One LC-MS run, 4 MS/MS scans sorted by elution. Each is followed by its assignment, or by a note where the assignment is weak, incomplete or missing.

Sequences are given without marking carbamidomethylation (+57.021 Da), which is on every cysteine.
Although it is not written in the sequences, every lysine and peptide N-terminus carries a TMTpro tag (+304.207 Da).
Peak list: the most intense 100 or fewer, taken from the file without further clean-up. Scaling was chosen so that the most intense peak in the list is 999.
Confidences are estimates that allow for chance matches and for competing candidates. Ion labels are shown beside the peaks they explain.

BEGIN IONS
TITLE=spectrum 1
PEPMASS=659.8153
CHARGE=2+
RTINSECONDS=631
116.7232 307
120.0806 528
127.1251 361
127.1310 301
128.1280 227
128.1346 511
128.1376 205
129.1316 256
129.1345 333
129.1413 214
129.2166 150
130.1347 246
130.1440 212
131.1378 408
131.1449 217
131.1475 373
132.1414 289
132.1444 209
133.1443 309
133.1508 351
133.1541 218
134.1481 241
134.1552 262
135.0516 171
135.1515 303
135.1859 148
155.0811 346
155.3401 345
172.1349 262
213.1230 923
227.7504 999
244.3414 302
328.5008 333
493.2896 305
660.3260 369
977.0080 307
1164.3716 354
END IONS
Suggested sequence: no reliable match
Neutral mass: 1317.616 Da

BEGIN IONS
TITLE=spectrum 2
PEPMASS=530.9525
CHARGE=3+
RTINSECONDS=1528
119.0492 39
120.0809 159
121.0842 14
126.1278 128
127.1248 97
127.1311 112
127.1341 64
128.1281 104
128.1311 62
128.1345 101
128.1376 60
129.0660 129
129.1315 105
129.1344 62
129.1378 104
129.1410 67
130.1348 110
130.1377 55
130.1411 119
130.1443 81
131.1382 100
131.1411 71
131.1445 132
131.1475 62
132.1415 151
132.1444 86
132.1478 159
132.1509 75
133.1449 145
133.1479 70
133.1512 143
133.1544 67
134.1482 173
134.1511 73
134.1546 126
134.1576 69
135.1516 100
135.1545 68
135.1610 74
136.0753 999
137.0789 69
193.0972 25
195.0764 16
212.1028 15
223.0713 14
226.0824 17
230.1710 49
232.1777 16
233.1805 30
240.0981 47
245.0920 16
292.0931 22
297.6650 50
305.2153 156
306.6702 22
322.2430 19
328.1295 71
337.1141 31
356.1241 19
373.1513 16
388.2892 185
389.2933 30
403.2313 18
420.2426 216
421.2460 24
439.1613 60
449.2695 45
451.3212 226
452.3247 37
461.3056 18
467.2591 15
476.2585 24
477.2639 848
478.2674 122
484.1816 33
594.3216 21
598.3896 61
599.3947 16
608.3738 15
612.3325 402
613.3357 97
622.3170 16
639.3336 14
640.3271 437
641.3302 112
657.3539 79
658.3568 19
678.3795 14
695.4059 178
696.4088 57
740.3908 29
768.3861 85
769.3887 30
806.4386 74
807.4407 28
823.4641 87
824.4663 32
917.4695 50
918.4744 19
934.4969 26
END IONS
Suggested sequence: no reliable match
Neutral mass: 1589.836 Da

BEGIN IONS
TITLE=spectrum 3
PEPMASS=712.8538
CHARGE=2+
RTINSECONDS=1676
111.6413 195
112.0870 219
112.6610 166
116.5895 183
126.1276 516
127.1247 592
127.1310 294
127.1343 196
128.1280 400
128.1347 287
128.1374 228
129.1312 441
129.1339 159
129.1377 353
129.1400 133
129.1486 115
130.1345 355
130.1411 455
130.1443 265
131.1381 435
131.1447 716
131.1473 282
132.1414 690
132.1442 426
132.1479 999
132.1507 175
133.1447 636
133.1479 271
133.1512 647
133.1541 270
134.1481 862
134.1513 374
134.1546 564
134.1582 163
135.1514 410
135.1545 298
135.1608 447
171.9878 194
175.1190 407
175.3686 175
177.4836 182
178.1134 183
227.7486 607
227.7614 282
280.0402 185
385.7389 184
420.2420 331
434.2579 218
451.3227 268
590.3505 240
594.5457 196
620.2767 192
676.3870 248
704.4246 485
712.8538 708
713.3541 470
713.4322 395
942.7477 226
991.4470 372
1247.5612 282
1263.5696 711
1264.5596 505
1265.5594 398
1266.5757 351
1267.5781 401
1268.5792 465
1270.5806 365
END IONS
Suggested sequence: none found
Neutral mass: 1423.693 Da

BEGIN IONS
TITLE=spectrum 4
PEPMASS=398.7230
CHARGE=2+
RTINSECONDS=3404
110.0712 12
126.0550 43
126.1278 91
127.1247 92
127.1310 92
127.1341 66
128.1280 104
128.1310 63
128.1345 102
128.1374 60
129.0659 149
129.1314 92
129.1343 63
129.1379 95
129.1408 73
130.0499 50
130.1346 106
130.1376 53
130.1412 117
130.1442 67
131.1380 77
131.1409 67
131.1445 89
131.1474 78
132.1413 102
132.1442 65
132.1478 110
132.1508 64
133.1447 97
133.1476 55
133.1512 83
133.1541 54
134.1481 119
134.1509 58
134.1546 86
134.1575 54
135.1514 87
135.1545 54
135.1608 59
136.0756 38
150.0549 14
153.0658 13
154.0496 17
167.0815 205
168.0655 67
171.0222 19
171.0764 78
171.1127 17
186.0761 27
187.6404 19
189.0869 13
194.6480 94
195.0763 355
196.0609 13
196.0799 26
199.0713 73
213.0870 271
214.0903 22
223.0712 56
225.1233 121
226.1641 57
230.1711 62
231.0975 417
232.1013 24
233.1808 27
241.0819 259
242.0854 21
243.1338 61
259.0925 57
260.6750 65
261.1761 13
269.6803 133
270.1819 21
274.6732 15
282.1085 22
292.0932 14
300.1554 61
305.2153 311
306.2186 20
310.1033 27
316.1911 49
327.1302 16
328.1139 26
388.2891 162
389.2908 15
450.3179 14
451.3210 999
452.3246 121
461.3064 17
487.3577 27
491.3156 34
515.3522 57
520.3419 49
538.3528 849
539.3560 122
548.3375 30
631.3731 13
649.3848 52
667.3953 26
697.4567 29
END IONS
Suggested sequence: none found
Neutral mass: 795.431 Da

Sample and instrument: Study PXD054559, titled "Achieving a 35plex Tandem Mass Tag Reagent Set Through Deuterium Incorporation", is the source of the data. Sample from Homo sapiens. Cell lysis in 8 M urea/EPPS, reduction (TCEP), alkylation (iodoacetamide), chloroform-methanol precipitation, Lys-C/trypsin digestion, TMTpro/TMTproD labelling with bridge channel, pooling, Sep-Pak desalting; Orbitrap Exploris 480 / Eclipse LC-MS/MS. Conditions of this sample: material: cells. For digestion, trypsin was used. MS2 fragmentation method: HCD.